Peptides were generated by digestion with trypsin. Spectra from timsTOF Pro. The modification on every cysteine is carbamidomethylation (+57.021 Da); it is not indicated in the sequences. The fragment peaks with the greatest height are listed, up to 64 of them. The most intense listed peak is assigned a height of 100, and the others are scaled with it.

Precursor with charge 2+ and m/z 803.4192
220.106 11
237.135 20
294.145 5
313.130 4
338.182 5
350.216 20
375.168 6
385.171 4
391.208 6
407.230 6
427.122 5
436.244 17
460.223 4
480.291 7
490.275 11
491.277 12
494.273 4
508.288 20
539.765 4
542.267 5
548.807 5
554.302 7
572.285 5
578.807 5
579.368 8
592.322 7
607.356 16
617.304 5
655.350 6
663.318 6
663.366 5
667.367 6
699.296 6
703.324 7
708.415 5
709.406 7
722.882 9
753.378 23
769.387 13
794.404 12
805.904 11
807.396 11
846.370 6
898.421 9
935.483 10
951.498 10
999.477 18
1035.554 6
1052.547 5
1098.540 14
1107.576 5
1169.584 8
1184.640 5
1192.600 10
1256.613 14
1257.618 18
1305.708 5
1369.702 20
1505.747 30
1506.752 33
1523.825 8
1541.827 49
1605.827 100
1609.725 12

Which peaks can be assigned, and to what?
1605.827: parent; 1506.752: y13; 508.288: b5; 237.135: b2; 1369.702: y12; 350.216: b3; 1257.618: y11+i; 999.477: y8; 607.356: b6; 1256.613: y11; 1098.540: y9; 769.387: y6; 794.404: parent-H2O(2+); 490.275: b5-H2O; 935.483: y8-CH4SO; 951.498: b9; 898.421: y7; 1169.584: y10; 480.291: a5; 554.302: y4; 655.350: y5; 407.230: y3; 1305.708: y12-CH4SO; 338.182: HLS internal; 294.145: y2; 1052.547: b10; 708.415: b7

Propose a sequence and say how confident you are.
VHLSAVTENTFLM[Oxidation]K
ID confidence: 99%
Competing matches: n/a

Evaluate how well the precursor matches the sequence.
Against the calculated m/z of 803.4189, the error is +0.4 ppm.